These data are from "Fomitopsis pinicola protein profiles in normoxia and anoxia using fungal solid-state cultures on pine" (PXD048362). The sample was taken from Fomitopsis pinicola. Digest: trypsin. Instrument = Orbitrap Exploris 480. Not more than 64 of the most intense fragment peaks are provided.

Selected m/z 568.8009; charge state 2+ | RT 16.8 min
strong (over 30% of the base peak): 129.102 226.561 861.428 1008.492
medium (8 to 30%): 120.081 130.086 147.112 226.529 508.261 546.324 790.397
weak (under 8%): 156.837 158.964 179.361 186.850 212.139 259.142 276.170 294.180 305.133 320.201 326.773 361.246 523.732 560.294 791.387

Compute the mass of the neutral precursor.
From (m/z − 1.00728) × 2 we get 1135.587 Da.

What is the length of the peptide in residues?
Residue count: 10.

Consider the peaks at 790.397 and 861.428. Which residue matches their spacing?
Gap: 71.031 | Match: alanine (A) | Residue mass: 71.037

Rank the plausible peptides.
KFAEDGQTLK - almost certain, 99%

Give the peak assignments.
120.081 is imm. F; 129.102 is y1-H2O; 130.086 is y1-NH3; 147.112 is y1; 259.142 is b2-NH3; 276.170 is b2; 361.246 is y3; 546.324 is y5; 560.294 is precursor-NH3^2; 790.397 is y7; 861.428 is y8; 1008.492 is y9

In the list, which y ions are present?
y1, y3, y5, y7, y8 and y9.

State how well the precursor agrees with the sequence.
The deviation from the calculated m/z of 568.8009 is -0.1 ppm.